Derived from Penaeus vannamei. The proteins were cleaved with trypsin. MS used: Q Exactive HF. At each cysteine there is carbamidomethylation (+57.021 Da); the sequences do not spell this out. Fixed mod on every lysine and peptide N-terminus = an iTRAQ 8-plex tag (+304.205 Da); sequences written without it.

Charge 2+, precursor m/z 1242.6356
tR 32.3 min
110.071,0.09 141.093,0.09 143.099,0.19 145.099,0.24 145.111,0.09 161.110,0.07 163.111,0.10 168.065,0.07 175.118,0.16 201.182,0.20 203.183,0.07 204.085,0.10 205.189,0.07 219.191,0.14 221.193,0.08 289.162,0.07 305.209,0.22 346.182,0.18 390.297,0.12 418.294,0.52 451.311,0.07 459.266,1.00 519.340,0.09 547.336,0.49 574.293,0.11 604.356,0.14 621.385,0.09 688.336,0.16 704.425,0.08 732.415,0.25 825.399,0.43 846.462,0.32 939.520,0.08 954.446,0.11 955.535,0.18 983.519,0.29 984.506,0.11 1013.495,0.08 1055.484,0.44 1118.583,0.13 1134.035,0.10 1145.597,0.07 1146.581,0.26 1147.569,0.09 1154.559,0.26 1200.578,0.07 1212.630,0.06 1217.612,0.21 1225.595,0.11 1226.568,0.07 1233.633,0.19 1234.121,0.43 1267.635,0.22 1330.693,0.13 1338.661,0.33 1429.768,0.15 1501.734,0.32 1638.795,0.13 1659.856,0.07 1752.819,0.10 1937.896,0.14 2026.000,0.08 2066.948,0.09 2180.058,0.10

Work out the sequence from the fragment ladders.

Precursor: m/z 1242.6356; charge: 2+; neutral mass: 2483.257 Da.

Reading from the C-terminal end, the y series starts at water plus a proton (19.018):
y1 175.118: +156.100 = R
y ion 289.162: +114.044 = tentatively N, or G + G
y ion 346.182: +57.020 = G
y ion 459.266: +113.084 = L/I
y ion 574.293: +115.027 = D
y ion 688.336: +114.043 = N
y ion 825.399: +137.063 = H
y ion 954.446: +129.047 = E
y ion 1055.484: +101.038 = T
y ion 1154.559: +99.075 = V
y ion 1267.635: +113.076 = L/I
y ion 1338.661: +71.026 = A
y ion 1501.734: +163.073 = Y
y ion 1638.795: +137.061 = H
y ion 1752.819: +114.024 = N
y ion 1937.896: +185.077 = a gap that may be A + N, or G + Q (this step gives no order)
y ion 2066.948: +129.052 = E
From the last y ion up to MH+: 417.32 = L/I with the terminal +304.21

The b-ion series, read from the N-terminus, with a start of 1.007 (one proton):
b1 418.294: +417.287 = L/I with the terminal +304.21
b2 547.336: +129.042 = E
b3 604.356: +57.020 = G
b4 732.415: +128.059 = Q
b5 846.462: +114.047 = N
b6 983.519: +137.057 = H
b7 1146.581: +163.062 = Y
b8 1217.612: +71.031 = A
b9 1330.693: +113.081 = L/I
b10 1429.768: +99.075 = V
b12 1659.856: +230.088 = a gap that may be E + T (this step gives no order)
b ion 2026.000: +366.144 = a stretch that the mass alone does not identify

These steps get as far as LEGQNHYALVTEHNDLG{114.044}R, leaving the gaps open. Any L could be I.

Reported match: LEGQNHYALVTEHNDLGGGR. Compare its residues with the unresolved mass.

114.044 Da is GG, whose residues add up to 114.043.
Calculated mass 2483.246 Da; observed 2483.257 Da.

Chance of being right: 99%
Fragment matches: 110.071 [imm H] | 175.118 [y1] | 289.162 [y3] | 305.209 [whole tag] | 346.182 [y4] | 390.297 [a1] | 418.294 [b1] | 459.266 [y5] | 519.340 [a2] | 547.336 [b2] | 574.293 [y6] | 604.356 [b3] | 688.336 [y7] | 704.425 [a4] | 732.415 [b4] | 825.399 [y8] | 846.462 [b5] | 954.446 [y9] | 983.519 [b6] | 1013.495 [b15^2] | 1055.484 [y10] | 1118.583 [a7] | 1146.581 [b7] | 1154.559 [y11] | 1200.578 [b8-17] | 1217.612 [b8] | 1233.633 [p-18^2] | 1234.121 [p-17^2] | 1267.635 [y12] | 1330.693 [b9] | 1338.661 [y13] | 1429.768 [b10] | 1501.734 [y14] | 1638.795 [y15] | 1659.856 [b12] | 1752.819 [y16] | 1937.896 [y18] | 2026.000 [b15] | 2066.948 [y19]